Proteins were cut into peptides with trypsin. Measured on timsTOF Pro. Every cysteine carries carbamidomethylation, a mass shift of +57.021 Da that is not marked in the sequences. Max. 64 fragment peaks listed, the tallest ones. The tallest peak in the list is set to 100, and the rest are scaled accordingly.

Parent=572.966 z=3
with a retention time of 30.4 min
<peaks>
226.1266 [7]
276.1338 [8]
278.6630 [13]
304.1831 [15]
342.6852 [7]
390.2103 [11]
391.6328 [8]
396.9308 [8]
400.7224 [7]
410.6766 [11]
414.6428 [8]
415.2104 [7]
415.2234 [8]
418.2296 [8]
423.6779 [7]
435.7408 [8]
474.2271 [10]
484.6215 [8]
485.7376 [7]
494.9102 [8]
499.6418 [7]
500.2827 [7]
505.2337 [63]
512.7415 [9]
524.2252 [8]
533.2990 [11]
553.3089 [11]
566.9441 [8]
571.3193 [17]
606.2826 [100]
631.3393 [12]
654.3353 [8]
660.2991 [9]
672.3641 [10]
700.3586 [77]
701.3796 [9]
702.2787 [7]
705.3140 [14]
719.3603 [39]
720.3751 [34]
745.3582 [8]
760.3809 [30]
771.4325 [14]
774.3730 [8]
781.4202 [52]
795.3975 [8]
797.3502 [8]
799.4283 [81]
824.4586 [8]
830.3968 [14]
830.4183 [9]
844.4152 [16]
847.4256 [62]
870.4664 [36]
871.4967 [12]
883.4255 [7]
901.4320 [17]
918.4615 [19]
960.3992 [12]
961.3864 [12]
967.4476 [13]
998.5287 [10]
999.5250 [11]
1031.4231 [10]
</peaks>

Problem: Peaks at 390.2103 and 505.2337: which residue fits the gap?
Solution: Difference 115.0234, in line with aspartate (D) (residue mass 115.0269).

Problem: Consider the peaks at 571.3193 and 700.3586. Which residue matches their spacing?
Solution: That is a gap of 129.0393, so it matches glutamate (E) (residue mass 129.0426).

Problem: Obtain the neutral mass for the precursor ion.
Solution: Taking the proton mass 1.00728 off the m/z and then multiplying by 3 gives 1715.876 Da.

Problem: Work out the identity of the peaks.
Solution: 390.2103: y3 +QSR, 505.2337: y4 +D, 606.2826: y5 +T, 719.3603: y6 +L, 847.4256: y7 +Q, 918.4615: y8 +A, 571.3193: b5, 700.3586: b6 +E, 799.4283: b7 +V, 870.4664: b8 +A, 435.7408: b8(2+), 998.5287: b9 +Q, 830.3968: y7-NH3, 415.2104: y7-H2O(2+), 901.4320: y8-NH3, 999.5250: y9-H2O, 553.3089: b5-H2O, 781.4202: b7-H2O, 672.3641: a6, 771.4325: a7

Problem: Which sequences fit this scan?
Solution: RALETEVAQLTDQSR
Conf.: 99%

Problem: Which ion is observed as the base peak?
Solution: The ion at m/z 606.2826 is y5, corresponding to the last 5 residues (TDQSR), charge 1+.

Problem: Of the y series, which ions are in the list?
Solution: y3, y4, y5, y6, y7 and y8.

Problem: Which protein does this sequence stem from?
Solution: PspA/IM30 family regulatory protein (CCNA_02447, A0A0H3CC43), residues 57 to 71.

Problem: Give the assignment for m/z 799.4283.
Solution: The peak at m/z 799.4283 is assigned to b7, which represents the first 7 residues (RALETEV), charge 1+.